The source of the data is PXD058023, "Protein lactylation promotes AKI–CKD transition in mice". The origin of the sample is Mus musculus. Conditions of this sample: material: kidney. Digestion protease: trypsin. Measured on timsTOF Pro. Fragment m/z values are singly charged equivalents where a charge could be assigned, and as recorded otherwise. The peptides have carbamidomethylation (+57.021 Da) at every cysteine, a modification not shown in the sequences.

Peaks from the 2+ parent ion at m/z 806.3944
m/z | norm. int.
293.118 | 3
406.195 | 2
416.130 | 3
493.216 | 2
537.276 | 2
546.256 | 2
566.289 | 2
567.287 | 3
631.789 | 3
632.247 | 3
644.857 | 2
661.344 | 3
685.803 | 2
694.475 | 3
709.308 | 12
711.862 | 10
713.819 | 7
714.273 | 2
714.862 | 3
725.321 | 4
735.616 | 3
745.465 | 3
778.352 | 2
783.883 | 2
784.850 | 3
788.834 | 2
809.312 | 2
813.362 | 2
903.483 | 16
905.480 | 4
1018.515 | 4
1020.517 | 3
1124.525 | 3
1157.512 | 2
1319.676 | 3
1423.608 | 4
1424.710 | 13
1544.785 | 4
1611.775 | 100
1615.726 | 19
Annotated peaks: 406.195: y4; 903.483: y8; 1018.515: y9 +D; 1319.676: y12 +SLT; 293.118: b2 +YE; 709.308: b6; 1611.775: precursor
Suggested sequence: YESLTDPSK[Lactyl]LDSGK [very weak, 20%]; YESLTDPSKLDSGK[Lactyl] [very weak, 20%]
Positional isomers that this scan does not fully resolve.
Neutral mass: 1610.774 Da